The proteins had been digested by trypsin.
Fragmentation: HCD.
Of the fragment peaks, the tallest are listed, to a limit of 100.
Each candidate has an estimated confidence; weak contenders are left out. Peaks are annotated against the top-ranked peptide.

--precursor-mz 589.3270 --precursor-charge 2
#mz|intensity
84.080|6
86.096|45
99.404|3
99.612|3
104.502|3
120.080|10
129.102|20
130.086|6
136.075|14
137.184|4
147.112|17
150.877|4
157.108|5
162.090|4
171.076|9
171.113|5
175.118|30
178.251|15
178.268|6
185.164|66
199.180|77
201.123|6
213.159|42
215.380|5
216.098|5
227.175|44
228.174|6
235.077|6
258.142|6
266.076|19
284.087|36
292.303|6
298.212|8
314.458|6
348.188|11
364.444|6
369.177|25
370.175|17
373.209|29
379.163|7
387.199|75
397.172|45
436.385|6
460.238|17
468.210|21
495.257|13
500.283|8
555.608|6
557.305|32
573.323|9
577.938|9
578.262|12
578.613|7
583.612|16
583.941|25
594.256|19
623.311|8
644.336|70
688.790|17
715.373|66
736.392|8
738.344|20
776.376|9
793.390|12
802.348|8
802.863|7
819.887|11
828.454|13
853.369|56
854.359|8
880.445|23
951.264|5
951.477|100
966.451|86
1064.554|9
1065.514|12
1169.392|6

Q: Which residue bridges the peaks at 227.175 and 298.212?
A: The gap comes to 71.037. The residue that fits is alanine (A), residue mass 71.037.

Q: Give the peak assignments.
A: 84.080 (Imm-K-NH3), 86.096 (Imm-L/I), 129.102 (y1-H2O), 130.086 (y1-NH3), 136.075 (Imm-Y), 147.112 (y1), 199.180 (a2), 216.098 (int(ASG)), 227.175 (b2), 258.142 (y2-H2O), 298.212 (b3), 373.209 (y3), 379.163 (int(ASGY)), 460.238 (y4), 573.323 (y5), 736.392 (y6), 776.376 (y7-NH3), 880.445 (y8), 951.477 (y9), 1064.554 (y10)

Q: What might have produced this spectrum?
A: {"LIASGYLSPEK": "99%"}

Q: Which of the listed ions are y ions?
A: y1, y3, y4, y5, y6, y8, y9 and y10.